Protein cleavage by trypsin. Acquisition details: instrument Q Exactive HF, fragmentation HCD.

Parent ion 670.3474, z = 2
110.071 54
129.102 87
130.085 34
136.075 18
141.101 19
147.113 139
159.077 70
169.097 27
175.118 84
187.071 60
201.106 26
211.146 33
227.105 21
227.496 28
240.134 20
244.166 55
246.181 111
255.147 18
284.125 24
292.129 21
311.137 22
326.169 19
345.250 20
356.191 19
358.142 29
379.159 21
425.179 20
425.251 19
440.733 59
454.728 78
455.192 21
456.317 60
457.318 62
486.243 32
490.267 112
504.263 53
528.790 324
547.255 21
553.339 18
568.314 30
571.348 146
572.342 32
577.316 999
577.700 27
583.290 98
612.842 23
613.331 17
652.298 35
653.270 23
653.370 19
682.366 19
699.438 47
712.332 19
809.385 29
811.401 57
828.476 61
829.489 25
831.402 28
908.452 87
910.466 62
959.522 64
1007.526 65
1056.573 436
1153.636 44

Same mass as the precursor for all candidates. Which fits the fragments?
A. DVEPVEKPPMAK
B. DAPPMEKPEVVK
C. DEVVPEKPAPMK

B, sequence DAPPMEKPEVVK. Matched fragment ions of the b and y series: 2 for A, 14 for B and 2 for C.

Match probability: 0.99
Ions assigned:
ion	m/z
y1-H2O	129.102
y1-NH3	130.085
int. AP-CO	141.101
y1	147.113
a2	159.077
int. AP	169.097
b2	187.071
int. PE	227.105
y2	246.181
b3	284.125
int. PEV	326.169
y3	345.250
int. PME	358.142
y9++	528.790
y5-H2O	553.339
y10-H2O++	568.314
y5	571.348
y10++	577.316
int. PPMEK	583.290
y11++	612.842
y6	699.438
int. PMEKPE	712.332
y7	828.476
y8	959.522
y9	1056.573
y10	1153.636